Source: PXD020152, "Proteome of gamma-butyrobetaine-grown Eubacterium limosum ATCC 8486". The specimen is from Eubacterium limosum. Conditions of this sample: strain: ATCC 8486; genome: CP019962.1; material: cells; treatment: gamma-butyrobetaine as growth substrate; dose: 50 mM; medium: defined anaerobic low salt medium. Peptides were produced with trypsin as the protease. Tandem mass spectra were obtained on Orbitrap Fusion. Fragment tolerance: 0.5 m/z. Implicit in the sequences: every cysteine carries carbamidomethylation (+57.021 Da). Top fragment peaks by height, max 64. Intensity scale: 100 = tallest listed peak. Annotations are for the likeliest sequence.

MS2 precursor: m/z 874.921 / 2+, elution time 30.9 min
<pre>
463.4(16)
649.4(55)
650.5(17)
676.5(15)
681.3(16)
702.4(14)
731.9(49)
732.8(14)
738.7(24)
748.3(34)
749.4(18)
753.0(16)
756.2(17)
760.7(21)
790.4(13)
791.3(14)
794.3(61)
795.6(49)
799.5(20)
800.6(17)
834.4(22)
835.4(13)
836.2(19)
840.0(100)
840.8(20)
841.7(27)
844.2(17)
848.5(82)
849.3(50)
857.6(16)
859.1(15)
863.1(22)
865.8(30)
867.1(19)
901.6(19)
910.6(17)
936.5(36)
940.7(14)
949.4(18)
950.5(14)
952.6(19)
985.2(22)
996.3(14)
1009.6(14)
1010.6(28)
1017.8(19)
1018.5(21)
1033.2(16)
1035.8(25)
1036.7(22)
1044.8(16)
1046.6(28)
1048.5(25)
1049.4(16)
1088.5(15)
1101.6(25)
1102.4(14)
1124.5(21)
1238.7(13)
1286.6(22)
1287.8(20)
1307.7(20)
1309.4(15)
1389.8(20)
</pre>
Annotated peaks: 791.3 (y8); 848.5 (y9 +G); 949.4 (y10 +T); 1048.5 (y11 +V); 1307.7 (y13 +CV); 901.6 (b8); 1389.8 (b13); 865.8 (precursor-H2O(2+)); 849.3 (y9 M+1); 950.5 (y10 M+1); 1049.4 (y11 M+1)
Putative peptide: NDVICVVTGCAAQ(deam)AAAK
Match confidence: uncertain, 45%
Alternative assignments: none close
Neutral mass: 1747.827 Da